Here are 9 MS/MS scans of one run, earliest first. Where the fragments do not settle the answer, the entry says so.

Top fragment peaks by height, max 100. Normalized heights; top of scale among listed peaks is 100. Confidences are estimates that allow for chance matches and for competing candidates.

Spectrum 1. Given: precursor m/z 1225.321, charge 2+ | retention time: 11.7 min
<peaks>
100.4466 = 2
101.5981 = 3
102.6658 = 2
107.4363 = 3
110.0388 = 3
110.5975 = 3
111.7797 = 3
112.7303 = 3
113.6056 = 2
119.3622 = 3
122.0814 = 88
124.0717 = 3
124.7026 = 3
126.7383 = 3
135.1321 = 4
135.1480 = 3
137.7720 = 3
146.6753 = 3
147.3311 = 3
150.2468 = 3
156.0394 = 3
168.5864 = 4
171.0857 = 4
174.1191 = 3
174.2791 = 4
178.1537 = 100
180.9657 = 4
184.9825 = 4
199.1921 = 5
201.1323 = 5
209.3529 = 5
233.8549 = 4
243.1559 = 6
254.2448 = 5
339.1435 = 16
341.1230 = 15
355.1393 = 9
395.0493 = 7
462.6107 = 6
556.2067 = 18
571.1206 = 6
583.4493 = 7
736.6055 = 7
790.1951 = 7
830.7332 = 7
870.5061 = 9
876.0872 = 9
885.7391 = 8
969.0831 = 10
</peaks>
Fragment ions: none
Assignment: unidentified
Neutral mass: 2448.627 Da

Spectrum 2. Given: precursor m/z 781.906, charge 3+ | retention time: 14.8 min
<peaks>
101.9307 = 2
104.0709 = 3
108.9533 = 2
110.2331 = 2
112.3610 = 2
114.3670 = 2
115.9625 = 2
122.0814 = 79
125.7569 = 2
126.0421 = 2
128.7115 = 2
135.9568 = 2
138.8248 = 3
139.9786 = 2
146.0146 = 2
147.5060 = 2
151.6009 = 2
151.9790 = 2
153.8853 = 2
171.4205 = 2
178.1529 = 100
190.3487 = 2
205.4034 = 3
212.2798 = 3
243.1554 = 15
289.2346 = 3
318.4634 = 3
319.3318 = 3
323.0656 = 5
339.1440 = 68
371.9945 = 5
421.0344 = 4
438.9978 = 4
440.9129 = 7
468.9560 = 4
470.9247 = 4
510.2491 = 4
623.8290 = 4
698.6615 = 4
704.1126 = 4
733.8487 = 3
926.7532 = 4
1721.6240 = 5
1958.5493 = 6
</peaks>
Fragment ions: none
Assignment: no peptide assigned
Neutral mass: 2342.696 Da

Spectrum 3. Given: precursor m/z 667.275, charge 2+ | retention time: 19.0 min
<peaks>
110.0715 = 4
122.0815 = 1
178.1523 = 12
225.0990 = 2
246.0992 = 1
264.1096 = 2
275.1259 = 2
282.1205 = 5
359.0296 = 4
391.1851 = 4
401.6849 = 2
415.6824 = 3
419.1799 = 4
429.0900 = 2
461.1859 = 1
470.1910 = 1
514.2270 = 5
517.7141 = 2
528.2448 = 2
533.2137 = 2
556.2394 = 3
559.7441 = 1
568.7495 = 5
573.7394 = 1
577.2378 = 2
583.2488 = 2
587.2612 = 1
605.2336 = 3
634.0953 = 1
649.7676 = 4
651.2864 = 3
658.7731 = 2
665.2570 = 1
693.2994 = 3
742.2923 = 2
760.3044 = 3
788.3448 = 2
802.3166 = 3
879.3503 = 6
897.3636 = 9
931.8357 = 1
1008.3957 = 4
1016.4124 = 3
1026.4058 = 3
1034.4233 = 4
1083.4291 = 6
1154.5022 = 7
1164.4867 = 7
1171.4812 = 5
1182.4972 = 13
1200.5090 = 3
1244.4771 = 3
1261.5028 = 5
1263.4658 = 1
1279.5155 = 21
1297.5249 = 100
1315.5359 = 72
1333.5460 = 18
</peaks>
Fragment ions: none
Assignment: no peptide assigned
Neutral mass: 1332.535 Da

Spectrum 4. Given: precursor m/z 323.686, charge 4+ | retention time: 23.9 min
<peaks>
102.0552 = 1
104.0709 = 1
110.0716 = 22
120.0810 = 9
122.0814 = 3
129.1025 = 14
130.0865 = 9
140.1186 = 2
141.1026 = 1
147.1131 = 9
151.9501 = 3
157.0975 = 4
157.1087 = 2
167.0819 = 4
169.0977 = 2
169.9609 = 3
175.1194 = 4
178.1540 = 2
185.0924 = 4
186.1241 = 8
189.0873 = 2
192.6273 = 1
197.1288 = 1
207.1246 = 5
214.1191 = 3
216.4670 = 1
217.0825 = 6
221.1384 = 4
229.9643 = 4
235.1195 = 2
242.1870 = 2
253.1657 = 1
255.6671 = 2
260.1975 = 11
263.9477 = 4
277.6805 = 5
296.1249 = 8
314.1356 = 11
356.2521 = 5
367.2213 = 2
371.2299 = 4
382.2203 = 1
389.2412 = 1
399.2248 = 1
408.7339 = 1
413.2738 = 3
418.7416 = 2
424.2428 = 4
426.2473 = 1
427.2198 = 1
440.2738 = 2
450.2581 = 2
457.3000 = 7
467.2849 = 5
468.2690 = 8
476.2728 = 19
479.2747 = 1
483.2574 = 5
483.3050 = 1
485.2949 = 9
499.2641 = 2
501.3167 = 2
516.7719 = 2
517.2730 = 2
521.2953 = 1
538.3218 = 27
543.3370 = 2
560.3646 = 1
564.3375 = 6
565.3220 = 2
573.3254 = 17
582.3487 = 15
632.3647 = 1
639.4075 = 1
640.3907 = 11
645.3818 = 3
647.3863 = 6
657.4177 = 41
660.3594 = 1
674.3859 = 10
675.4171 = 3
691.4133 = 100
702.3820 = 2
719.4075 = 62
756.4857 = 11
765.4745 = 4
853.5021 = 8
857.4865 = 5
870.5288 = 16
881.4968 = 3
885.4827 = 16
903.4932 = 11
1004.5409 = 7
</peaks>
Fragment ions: y1 +K 147.11 | y2 +L 260.20 | y3 +E 389.24 | y4 +S 476.27 | y5 +P 573.33 | b2(2+) +RR 157.11 | b3(2+) +A 192.63 | b4 +T 485.29 | b5 +P 582.35 | b6 +H 719.41 | b7(2+) +P 408.73 | b8 +S 903.49 | b9(2+) +E 516.77 | y1-18 129.10 | y1-17 130.09 | y2-18 242.19 | y3-18 371.23 | b3-17 367.22 | b4-18 467.28 | b4-17 468.27 | b5-18 564.34 | b5-17 565.32 | b6-17 702.38 | b8-18 885.48 | a3 356.25 | a4 457.30 | a6 691.41 | PSE-18 internal 296.12 | PSE internal 314.14 | RATP internal 426.25 | PSEL internal 427.22 | immonium E 102.06 | immonium H 110.07
Assignment: RRATPHPSELK
Confidence: firm
Matched intensity: 57%; Cleavages seen: 9 of 10; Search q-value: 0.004; Neutral mass: 1290.715 Da

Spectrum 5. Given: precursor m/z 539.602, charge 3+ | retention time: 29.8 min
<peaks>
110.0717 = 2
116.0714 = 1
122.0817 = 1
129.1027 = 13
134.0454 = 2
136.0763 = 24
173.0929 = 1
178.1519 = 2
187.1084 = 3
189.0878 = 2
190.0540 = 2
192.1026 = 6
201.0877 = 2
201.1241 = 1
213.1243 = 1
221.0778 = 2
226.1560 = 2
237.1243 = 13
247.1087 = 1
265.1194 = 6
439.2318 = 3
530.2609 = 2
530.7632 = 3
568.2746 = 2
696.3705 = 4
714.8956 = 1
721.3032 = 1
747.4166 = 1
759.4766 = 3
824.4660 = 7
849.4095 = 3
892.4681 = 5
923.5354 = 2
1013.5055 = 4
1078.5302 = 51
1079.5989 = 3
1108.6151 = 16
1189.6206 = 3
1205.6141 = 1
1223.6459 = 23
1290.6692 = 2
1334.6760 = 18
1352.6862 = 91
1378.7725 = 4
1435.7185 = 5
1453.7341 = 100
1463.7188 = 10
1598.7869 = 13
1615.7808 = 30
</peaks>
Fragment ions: y3 +TRY 439.23 | y4 +E 568.27 | y5 +K 696.37 | y6 +K 824.47 | y7 +V 923.54 | y9 +GQ 1108.62 | y10 +D 1223.65 | y11 +E 1352.69 | y12 +T 1453.73 | b2 +YT 265.12 | b12 1435.72 | y11-18 1334.68 | b2-18 247.11 | a2 237.12 | immonium Y 136.08
Assignment: YTEDGQVKKETRY
Confidence: firm
Matched intensity: 63%; Cleavages seen: 10 of 12; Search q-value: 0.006; Neutral mass: 1615.784 Da

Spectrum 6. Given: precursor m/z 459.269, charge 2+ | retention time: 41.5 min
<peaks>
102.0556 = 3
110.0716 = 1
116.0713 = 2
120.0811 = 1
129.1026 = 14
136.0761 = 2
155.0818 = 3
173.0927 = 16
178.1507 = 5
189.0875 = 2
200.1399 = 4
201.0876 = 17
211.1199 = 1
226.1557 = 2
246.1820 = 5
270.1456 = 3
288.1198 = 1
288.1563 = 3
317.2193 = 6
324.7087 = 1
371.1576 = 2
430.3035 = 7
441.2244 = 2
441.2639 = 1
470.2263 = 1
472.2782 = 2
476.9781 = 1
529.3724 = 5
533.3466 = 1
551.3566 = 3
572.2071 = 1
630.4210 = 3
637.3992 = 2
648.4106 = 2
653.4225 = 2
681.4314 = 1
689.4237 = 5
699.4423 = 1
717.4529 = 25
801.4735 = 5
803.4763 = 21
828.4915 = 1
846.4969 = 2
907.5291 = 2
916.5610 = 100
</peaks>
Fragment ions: y2 +KV 246.18 | y3 +A 317.22 | y4 +I 430.30 | y5 +V 529.37 | y6 +T 630.42 | y7 +S 717.45 | y8 +E 846.50 | b2 +AE 201.09 | b3 +S 288.12 | y7-18 699.44 | y8-18 828.49 | b4-18 371.16 | b5-18 470.23 | a2 173.09 | STV-18 internal 270.15 | STV internal 288.16 | immonium E 102.06
Assignment: AESTVIAKV
Confidence: firm
Matched intensity: 35%; Cleavages seen: 7 of 8; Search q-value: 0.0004; Neutral mass: 916.523 Da

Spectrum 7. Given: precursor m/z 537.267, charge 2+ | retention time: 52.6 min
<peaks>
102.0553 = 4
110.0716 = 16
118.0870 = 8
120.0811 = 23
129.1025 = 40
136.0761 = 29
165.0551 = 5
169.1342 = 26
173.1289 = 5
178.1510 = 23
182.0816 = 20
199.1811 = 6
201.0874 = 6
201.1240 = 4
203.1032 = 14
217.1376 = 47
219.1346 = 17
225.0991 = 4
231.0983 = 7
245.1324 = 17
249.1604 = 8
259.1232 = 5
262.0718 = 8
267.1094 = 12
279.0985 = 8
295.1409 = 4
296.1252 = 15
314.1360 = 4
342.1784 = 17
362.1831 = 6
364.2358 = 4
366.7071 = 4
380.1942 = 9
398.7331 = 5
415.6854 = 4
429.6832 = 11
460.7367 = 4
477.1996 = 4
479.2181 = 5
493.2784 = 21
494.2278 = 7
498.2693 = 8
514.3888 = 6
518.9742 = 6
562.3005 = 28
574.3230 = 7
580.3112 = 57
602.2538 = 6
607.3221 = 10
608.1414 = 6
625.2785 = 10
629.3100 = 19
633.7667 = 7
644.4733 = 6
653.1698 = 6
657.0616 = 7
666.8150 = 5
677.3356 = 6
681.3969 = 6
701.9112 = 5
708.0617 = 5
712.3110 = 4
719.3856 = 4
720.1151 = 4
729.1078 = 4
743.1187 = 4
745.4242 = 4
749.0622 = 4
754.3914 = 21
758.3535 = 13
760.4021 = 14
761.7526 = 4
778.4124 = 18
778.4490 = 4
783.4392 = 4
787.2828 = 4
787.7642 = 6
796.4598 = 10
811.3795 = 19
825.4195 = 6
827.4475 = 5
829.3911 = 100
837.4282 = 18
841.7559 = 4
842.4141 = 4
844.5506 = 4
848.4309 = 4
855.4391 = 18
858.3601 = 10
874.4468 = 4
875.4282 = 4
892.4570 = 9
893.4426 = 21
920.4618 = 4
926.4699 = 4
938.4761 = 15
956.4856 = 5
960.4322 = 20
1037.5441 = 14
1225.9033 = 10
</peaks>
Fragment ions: y1 +Y 182.08 | y2 +N 296.13 | y4 +PT 494.23 | b2 +HE 267.11 | b3 +L 380.19 | b4 +L 493.28 | b5 +S 580.31 | b7 +PT 778.41 | b8 +N 892.46 | y2-17 279.10 | y4-17 477.20 | b3-18 362.18 | b5-18 562.30 | b7-18 760.40 | b8-18 874.45 | b8-17 875.43 | immonium E 102.06 | immonium H 110.07 | immonium Y 136.08
Assignment: HELLSPTNY
Confidence: firm
Matched intensity: 25%; Cleavages seen: 6 of 8; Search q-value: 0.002; Neutral mass: 1072.519 Da
Probable second peptide in the scan: ILHENFTTV, 2+, precursor 537.29. Ions: y1 118.09 | y2 219.13 | b3 364.24 | b5 607.32 | b6 754.39 | b7 855.44 | b8 956.49

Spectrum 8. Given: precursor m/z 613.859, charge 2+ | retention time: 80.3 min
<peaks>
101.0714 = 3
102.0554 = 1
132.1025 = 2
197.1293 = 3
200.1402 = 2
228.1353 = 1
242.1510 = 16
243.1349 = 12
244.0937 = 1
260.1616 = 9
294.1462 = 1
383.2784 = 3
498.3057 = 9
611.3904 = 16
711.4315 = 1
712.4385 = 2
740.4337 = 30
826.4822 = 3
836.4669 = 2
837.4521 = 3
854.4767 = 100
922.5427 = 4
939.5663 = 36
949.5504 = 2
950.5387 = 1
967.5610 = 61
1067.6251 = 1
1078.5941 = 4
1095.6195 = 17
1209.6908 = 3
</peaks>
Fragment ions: y1 +I 132.10 | y3 +GA 260.16 | b2 +EI 243.13 | b7 854.48 | b8 +I 967.56 | b10 +GA 1095.62 | y3-18 242.15 | b7-18 836.47 | b7-17 837.45 | b8-18 949.55 | b8-17 950.54 | b10-17 1078.59 | a1 102.06 | a7 826.48 | a8 939.57 | a10 1067.63 | IN-28 internal 200.14 | IN internal 228.14
Assignment: EINDIRIIGAI
Confidence: good
Matched intensity: 78%; Cleavages seen: 4 of 10; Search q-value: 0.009; Neutral mass: 1225.703 Da
Probable second peptide in the scan: RLLDLENIQI, 2+, precursor 613.86. Ions: b3 383.28 | b4 498.31 | b5 611.39 | b6 740.43

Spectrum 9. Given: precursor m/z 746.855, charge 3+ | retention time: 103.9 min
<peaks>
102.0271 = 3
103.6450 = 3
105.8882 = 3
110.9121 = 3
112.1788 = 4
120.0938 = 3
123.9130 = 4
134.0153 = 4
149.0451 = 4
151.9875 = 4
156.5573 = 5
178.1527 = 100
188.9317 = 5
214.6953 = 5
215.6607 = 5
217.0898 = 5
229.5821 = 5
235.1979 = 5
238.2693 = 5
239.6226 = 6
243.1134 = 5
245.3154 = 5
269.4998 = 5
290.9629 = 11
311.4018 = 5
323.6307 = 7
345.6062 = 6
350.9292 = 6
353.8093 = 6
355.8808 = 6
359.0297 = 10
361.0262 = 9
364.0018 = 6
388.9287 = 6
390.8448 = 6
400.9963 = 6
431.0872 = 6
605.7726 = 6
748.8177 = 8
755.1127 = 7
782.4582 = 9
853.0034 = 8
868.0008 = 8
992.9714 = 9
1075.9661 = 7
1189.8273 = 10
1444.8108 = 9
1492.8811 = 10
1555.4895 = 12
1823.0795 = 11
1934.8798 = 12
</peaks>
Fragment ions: none
Assignment: unidentified
Neutral mass: 2237.543 Da

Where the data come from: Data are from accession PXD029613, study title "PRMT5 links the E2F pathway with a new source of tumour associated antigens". The sample analysed here came from Homo sapiens. The sample: strain: HCT116; material: colon cancer cells. The workflow contained no protease digestion step. The instrument in this experiment was Orbitrap Fusion Lumos.